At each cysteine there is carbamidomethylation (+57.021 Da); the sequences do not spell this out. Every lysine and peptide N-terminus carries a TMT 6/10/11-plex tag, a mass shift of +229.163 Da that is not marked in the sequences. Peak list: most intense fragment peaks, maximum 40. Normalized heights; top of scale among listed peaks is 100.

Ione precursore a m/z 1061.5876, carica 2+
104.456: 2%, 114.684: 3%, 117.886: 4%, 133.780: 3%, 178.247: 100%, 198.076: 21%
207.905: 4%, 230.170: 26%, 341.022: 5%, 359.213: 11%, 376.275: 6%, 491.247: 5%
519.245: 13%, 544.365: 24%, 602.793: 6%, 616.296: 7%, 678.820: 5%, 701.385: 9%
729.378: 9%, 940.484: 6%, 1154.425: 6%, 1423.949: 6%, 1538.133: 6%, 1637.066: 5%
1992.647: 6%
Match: ECPIPNVQNSPIPAK (confidence 99%)
Elemental formula: C88[13C]8H158N22[15N]2O27S; Calculated monoisotopic mass: 2121.1658 Da; Mass error: -2.4 ppm; Explained intensity: 39%; Bond coverage: 7 of 14; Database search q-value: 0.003; Order taken from the database: P5-N6, V7-I12, P13-A14
Ion assignments:
230.170 cleaved tag
544.365 y3
519.245 b2
359.213 b1
729.378 b4
701.385 a4
616.296 b3
940.484 b6
376.275 y1
491.247 a2

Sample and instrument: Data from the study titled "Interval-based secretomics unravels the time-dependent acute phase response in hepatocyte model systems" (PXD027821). The sample analysed here came from Homo sapiens. Sample conditions: material: secretome (cell culture supernatant). Enzyme: trypsin. MS used: Q Exactive.